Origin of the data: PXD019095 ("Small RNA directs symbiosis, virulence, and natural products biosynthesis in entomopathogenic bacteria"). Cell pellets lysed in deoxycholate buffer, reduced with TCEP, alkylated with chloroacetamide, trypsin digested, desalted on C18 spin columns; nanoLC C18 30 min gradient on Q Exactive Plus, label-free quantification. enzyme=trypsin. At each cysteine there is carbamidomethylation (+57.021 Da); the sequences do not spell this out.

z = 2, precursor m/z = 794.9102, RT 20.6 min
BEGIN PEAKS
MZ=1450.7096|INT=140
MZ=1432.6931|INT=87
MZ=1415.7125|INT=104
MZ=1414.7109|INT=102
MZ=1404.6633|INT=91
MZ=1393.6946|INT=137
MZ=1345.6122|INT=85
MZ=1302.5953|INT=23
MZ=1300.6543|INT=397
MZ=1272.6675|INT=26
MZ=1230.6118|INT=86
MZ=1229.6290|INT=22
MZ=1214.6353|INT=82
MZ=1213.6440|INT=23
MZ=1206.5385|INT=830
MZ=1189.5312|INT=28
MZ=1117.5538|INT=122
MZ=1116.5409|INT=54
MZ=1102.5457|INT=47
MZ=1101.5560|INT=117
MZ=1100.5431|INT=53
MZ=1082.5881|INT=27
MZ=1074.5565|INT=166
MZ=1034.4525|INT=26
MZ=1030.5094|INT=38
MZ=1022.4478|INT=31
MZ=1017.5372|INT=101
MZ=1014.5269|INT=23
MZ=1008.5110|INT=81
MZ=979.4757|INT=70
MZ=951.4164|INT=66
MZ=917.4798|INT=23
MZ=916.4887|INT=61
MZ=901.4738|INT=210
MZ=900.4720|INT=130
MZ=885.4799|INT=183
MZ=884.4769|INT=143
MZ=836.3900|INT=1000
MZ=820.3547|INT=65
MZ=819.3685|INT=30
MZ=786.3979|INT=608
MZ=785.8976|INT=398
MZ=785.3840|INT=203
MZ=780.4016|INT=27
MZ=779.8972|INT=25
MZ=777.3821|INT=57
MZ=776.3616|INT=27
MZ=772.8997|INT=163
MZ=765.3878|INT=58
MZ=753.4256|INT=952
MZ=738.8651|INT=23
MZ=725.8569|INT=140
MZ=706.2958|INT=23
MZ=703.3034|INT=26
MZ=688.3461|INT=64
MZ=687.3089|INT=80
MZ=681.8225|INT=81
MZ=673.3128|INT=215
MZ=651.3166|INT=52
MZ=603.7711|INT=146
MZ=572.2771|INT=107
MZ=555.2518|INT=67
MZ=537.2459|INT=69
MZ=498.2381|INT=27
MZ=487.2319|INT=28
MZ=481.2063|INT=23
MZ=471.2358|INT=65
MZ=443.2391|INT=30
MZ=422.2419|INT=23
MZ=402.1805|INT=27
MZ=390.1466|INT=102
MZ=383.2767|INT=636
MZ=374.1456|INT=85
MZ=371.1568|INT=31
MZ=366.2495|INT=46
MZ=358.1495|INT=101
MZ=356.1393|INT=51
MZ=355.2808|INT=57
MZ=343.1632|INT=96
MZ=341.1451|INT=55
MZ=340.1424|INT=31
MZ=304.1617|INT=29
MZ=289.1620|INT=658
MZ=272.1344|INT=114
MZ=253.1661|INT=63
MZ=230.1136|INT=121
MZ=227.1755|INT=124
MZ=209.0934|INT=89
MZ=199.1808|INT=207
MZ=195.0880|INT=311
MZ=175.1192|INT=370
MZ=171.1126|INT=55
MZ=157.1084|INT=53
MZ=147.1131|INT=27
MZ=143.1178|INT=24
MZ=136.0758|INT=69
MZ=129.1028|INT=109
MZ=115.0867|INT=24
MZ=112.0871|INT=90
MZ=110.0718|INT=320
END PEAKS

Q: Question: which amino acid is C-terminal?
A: Arginine, R.

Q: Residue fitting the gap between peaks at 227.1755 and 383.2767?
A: The observed gap, 156.1012, agrees with the residue mass of arginine (R), 156.1011.

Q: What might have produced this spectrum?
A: IIRPSADYTGPENR (99%)

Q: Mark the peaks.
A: 836.3900: y(7)+; 753.4256: b(7)+; 1206.5385: y(11)+; 289.1620: y(2)+; 383.2767: b(3)+; 786.3979: parent-NH3++; 785.8976: parent-H2O++; 1300.6543: b(12)+; 175.1192: y(1)+; 199.1808: a(2)+; 1074.5565: b(10)+; 603.7711: y(11)++; 227.1755: b(2)+; 272.1344: y(2)-NH3+; 572.2771: y(5)+; 1017.5372: b(9)+; 112.0871: imm. R-NH3; 1345.6122: y(12)-NH3+; 681.8225: y(12)++; 136.0758: imm. Y; 555.2518: y(10)++; 951.4164: y(8)+; 916.4887: b(8)+; 355.2808: a(3)+; 341.1451: internal-PEN; 157.1084: y(1)-H2O+; 366.2495: b(3)-NH3+; 371.1568: internal-PSAD; 1022.4478: y(9)+; 819.3685: y(7)-NH3+; 1272.6675: a(12)+; 917.4798: b(8)+ 13C

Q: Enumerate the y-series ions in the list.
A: y1, y2, y5, y7, y8, y9, y10, y11 and y12.

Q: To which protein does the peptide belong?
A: Citrate synthase (prpC, A0A6L9JNE0), residues 366 to 379.